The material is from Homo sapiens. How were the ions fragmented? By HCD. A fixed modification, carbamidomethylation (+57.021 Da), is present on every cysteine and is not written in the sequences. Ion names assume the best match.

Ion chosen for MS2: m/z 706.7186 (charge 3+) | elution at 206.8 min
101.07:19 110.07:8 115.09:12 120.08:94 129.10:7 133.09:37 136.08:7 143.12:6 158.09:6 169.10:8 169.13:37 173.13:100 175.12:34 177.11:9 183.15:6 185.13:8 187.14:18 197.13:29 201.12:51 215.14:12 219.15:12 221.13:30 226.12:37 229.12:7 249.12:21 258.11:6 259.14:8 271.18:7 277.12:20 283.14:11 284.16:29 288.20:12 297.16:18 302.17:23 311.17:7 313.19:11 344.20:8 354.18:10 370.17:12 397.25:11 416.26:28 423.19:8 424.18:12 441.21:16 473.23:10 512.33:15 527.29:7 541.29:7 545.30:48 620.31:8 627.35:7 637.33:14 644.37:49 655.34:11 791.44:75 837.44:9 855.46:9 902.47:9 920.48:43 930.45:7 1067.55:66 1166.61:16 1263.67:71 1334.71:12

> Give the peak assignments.
175.12: y1
288.20: y2
416.26: y3
545.30: y4
644.37: y5
791.44: y6
920.48: y7
1067.55: y8
1166.61: y9
1263.67: y10
1334.71: y11
201.12: b2
302.17: b3
855.46: b9
158.09: y1-NH3
271.18: y2-NH3
527.29: y4-H2O
902.47: y7-H2O
284.16: b3-H2O
397.25: b4-H2O
541.29: b6-H2O
837.44: b9-H2O
173.13: a2
169.10: internal AP
169.13: internal PV-CO
187.14: internal TI-CO
197.13: internal PV
215.14: internal TI
226.12: internal PQ
229.12: internal VE
249.12: internal FE-CO
258.11: internal EQ
277.12: internal FE
283.14: internal GPQ
297.16: internal PQA
344.20: internal PVF
354.18: internal GPQA
370.17: internal SGPQ
620.31: internal PVFEF
101.07: immonium Q
120.08: immonium F

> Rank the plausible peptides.
TVTISGPQAPVFEFVEQLR
How sure: high, 99%

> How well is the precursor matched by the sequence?
Theory gives m/z 706.7125; the error is then +8.6 ppm.